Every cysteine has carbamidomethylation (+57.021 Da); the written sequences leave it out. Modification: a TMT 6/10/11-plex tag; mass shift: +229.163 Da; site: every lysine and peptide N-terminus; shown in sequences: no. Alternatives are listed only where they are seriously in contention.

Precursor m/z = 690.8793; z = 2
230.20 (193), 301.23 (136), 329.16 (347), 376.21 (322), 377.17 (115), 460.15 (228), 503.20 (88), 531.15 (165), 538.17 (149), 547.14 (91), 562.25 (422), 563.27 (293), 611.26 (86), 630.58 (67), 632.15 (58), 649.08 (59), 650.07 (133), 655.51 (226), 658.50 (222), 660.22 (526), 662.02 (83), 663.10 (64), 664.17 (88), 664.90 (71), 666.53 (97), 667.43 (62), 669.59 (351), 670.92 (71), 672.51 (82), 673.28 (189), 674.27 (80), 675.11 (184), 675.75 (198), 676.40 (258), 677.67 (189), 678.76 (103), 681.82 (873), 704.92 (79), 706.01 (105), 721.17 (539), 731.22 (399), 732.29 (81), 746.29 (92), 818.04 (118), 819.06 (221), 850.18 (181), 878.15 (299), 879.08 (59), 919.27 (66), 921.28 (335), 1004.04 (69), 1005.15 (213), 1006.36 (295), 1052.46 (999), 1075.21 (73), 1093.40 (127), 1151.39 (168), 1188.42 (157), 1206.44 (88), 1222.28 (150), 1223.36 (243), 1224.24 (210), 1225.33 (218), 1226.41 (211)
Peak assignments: 650.07 y5 | 721.17 y6 +A | 850.18 y7 +E | 921.28 y8 +A | 1052.46 y9 +M | 329.16 b1 +V | 460.15 b2 +M | 531.15 b3 +A | 660.22 b4 +E | 731.22 b5 +A | 878.15 b6 +F | 1006.36 b7 +Q | 1093.40 b8 +S | 1206.44 b9 +L | 1075.21 b8-H2O | 1188.42 b9-H2O | 301.23 a1 | 503.20 y4 or a3 | 681.82 parent-H2O++ | 732.29 b5 M+1 | 879.08 b6 M+1
Peptide: VMAEAFQSLR (confidence 99%)
Elemental formula: C58[13C]4H102N15[15N]O17S
Monoisotopic mass: 1379.7434 Da
From protein: Glutamate receptor 1 (Gria1, P23818)
Measured neutral mass: 1379.744 Da
Stretches of unproven order: none

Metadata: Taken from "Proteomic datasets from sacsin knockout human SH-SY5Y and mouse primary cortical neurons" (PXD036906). The sample is from Mus musculus. The proteins were cleaved with trypsin. The spectra were recorded with CID fragmentation. MS2 resolution: low (0.5 m/z tolerance).